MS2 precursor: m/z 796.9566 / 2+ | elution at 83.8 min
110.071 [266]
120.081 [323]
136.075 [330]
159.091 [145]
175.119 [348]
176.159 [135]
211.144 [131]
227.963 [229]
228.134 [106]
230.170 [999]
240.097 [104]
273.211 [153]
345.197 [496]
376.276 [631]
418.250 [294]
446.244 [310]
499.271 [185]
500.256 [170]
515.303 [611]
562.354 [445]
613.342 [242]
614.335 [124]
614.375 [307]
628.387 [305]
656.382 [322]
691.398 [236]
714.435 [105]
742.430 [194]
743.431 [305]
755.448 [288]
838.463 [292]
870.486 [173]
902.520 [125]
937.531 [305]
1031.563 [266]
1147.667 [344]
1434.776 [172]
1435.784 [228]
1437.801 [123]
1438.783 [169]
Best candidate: (tmt)-DTPIVFEWK(tmt)
How sure: 0.99
Runners-up: n/a
PTMs: a TMT 6/10/11-plex tag on the N-terminus and a TMT 6/10/11-plex tag on K9 | Formula: C71[13C]8H119N13[15N]2O19 | Theoretical neutral mass: 1591.9016 Da | Matched intensity: 62% | Neutral mass: 1591.899 Da | Residues the ladder does not order: P3-I4
Marked peaks: 376.276 (y1+), 562.354 (y2+), 691.398 (y3+), 838.463 (y4+), 937.531 (y5+), 1147.667 (y7+), 345.197 (b1+), 446.244 (b2+), 656.382 (b4+), 755.448 (b5+), 902.520 (b6+), 1031.563 (b7+), 418.250 (a2+), 515.303 (a3+), 628.387 (a4+), 211.144 (int PI), 120.081 (imm. F), 159.091 (imm. W), 230.170 (whole tag)

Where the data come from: The sample was prepared from Drosophila melanogaster. Experimental condition: material: embryos; time: 18-24 h after egg laying; extract: anti-HA immunoprecipitation; mixed conditions: BRWD3-HA IP and Oregon-R control IP, 3 replicates each. Cleavage enzyme: trypsin. Instrument: Orbitrap Fusion, HCD.